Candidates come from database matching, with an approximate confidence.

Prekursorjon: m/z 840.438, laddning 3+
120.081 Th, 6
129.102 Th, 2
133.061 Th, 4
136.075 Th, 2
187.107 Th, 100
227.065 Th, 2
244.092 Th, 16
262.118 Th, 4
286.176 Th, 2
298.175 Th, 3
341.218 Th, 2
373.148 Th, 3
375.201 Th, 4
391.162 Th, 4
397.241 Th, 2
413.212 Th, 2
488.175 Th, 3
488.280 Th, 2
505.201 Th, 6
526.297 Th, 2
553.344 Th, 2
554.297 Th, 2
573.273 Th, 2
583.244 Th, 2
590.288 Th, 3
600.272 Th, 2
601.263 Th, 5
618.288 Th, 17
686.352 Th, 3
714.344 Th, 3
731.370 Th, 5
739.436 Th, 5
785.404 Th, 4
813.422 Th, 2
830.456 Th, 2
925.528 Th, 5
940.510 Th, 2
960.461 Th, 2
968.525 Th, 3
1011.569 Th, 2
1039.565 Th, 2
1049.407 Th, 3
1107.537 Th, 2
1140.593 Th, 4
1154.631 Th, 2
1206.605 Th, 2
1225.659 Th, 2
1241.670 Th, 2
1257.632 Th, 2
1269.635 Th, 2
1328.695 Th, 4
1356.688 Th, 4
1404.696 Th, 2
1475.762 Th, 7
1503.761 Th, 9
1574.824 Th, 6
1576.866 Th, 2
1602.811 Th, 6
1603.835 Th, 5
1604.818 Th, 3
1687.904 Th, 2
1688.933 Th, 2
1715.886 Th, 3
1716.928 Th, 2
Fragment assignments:
m/z 120.081: imm. F
m/z 187.107: y2+
m/z 227.065: b2-NH3+
m/z 244.092: b2+
m/z 262.118: FN internal
m/z 286.176: y3+
m/z 298.175: PSL internal
m/z 341.218: NLI internal
m/z 373.148: b3-H2O+
m/z 375.201: FNL internal
m/z 391.162: b3+
m/z 397.241: PSLV internal
m/z 488.175: b4-NH3+
m/z 505.201: b4+
m/z 590.288: a5+
m/z 600.272: b5-H2O+
m/z 601.263: b5-NH3+
m/z 618.288: b5+
m/z 714.344: b6-NH3+
m/z 731.370: b6+
m/z 739.436: y7+
m/z 813.422: b7-NH3+
m/z 925.528: y8+
m/z 960.461: b16-NH3++
m/z 1154.631: y10+
m/z 1206.605: b21-H2O++
m/z 1225.659: y11+
Plausible peptides:
- DQFNLIVFSTEATQWRPSLVPA: high
Mods: none | Elemental formula: C116H175N29O34 | Cleavages seen: 11 of 21 | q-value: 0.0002 | Protein: Inter-alpha-trypsin inhibitor heavy chain H4 (ITIH4, Q14624) | Position in protein: 308-329 | Precursor neutral mass: 2518.292 Da | Stretches of unproven order: D1-Q2, V7-E11, T13-Q14, R16-L19, P21-A22

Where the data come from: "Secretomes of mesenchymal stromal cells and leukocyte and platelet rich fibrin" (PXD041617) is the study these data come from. Material from Homo sapiens was analysed. Sample conditions: material: L-PRF conditioned medium; extract: conditioned medium, 3 kDa ultrafiltration. The digestion used trypsin. The instrument in this experiment was LTQ Orbitrap Elite; ions were fragmented by HCD.